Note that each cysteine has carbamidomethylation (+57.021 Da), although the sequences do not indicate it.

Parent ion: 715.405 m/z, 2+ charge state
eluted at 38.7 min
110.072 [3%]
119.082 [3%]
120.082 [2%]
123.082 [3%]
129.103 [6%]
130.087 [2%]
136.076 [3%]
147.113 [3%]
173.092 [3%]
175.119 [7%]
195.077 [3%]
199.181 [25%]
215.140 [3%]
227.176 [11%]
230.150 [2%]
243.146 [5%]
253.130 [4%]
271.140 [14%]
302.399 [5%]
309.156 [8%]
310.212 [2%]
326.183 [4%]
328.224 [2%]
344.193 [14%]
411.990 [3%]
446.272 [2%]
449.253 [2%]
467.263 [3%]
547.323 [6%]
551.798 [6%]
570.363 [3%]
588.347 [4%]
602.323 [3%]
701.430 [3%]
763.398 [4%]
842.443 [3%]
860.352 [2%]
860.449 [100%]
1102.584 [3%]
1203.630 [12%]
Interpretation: LITK[GG]PSEGTTLR
Reliability: almost certain
Elemental formula: C61H108N18O21
Calculated monoisotopic mass: 1428.7936 Da
Explained intensity: 71%
Protein's organism: Homo sapiens
Identified fragments:
110.072 [3%] (unknown)
119.082 [3%] (unknown)
120.082 [2%] (unknown)
123.082 [3%] (unknown)
129.103 [6%] (unknown)
130.087 [2%] (unknown)
136.076 [3%] (unknown)
147.113 [3%] (unknown)
173.092 [3%] (unknown)
175.119 [7%] (y1)
195.077 [3%] (unknown)
199.181 [25%] (a2)
215.140 [3%] (int IT)
227.176 [11%] (b2)
230.150 [2%] (unknown)
243.146 [5%] (unknown)
253.130 [4%] (unknown)
271.140 [14%] (unknown)
302.399 [5%] (unknown)
309.156 [8%] (unknown)
310.212 [2%] (b3-H2O)
326.183 [4%] (int TK[GG]-H2O)
328.224 [2%] (b3)
344.193 [14%] (int TK[GG])
411.990 [3%] (unknown)
446.272 [2%] (unknown)
449.253 [2%] (unknown)
467.263 [3%] (unknown)
547.323 [6%] (y5)
551.798 [6%] (y9++)
570.363 [3%] (b4)
588.347 [4%] (unknown)
602.323 [3%] (y10++)
701.430 [3%] (unknown)
763.398 [4%] (y7)
842.443 [3%] (y8-H2O)
860.352 [2%] (unknown)
860.449 [100%] (y8)
1102.584 [3%] (y9)
1203.630 [12%] (y10)

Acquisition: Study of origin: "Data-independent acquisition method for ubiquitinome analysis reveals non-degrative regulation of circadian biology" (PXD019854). The sample analysed here came from Homo sapiens. The protease here was trypsin. Setup: Q Exactive, HCD.